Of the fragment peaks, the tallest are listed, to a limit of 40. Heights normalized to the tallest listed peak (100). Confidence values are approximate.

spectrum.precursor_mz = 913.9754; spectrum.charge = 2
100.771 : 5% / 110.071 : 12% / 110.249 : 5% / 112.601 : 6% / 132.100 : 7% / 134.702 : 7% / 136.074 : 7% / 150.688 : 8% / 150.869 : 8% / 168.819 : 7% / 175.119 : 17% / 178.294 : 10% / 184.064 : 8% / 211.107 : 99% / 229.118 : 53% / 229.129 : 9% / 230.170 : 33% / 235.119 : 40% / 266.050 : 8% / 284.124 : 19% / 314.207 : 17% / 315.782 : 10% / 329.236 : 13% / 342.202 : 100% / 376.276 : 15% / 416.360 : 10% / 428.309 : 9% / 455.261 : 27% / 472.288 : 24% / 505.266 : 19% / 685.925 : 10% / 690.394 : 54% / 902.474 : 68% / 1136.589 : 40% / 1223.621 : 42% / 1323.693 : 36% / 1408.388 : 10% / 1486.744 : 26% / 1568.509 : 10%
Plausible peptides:
1. (ac)-SVLYVSPHPDAFPSLR: near certain
Mods: acetylation on the N-terminus | Elemental formula: C85H127N21O24 | Intensity explained: 70% | Backbone bonds with an ion: 9 of 15 | Observed mass: 1825.936 Da | Residues whose order the peaks leave open: S1-V2, P7-H8, P9-D10, A11-F12, P13-L15
Interpreted peaks: {"Imm-H": 110.071, "Imm-Y": 136.074, "y1": 175.119, "b2-H2O": 211.107, "b2": 229.118, "int PH": 235.119, "int PDA": 284.124, "a3": 314.207, "b3": 342.202, "y4-NH3": 455.261, "y4": 472.288, "b4": 505.266, "y6": 690.394, "y8": 902.474, "y10": 1136.589, "y11": 1223.621}

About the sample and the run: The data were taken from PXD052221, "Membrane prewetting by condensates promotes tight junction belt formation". The material is from Canis lupus familiaris. Sample details: strain: MDCK-II. Peptides were produced with trypsin as the protease. Mass spectrometer used: Orbitrap Fusion Lumos.